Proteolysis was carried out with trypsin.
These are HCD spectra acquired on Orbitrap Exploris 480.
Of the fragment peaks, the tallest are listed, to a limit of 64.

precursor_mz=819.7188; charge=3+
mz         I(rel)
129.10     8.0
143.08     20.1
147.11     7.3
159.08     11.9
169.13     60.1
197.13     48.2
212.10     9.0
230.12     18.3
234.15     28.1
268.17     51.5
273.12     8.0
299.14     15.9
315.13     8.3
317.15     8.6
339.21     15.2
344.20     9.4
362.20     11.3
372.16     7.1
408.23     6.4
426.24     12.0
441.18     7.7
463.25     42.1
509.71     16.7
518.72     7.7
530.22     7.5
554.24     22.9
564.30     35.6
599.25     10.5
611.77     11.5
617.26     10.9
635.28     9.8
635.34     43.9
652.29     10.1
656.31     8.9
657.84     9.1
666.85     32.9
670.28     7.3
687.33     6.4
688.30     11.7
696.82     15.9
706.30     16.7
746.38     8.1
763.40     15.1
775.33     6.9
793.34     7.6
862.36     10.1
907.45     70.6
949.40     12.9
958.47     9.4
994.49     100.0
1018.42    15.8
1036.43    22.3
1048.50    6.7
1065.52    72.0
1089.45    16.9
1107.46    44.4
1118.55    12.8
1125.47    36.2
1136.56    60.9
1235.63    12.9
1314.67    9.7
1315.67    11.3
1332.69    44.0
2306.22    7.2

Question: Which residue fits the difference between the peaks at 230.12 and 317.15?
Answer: Spacing 87.03 -> serine (S), residue mass 87.03.

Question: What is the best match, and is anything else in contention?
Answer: AASSGSSSASSSSAPVAASSGQATTQSK
Assignment confidence: 0.99

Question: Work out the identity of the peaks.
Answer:
147.11	y1
234.15	y2
362.20	y3
463.25	y4
564.30	y5
635.34	y6
763.40	y7
907.45	y9
994.49	y10
1065.52	y11
1136.56	y12
1235.63	y13
1332.69	y14
666.85	y14++
143.08	b2
230.12	b3
317.15	b4
706.30	b9
793.34	b10
1125.47	b14
129.10	y1-H2O
344.20	y3-H2O
746.38	y7-NH3
1048.50	y11-NH3
1118.55	y12-H2O
1314.67	y14-H2O
657.84	y14-H2O++
212.10	b3-H2O
299.14	b4-H2O
530.22	b7-H2O
617.26	b8-H2O
688.30	b9-H2O
775.33	b10-H2O
862.36	b11-H2O
949.40	b12-H2O
1036.43	b13-H2O
1107.46	b14-H2O
159.08	internal AS
169.13	internal PV-CO
197.13	internal PV
268.17	internal APV
273.12	internal SGQ
339.21	internal APVA
426.24	internal PVAAS
1315.67	y14-H2O isotope

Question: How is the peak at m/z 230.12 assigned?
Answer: The ion at m/z 230.12 is b3, corresponding to the first 3 residues (AAS), charge 1+.

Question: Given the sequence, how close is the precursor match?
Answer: The expected m/z is 819.7160, making the error +3.4 ppm.

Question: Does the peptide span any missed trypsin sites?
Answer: No missed sites.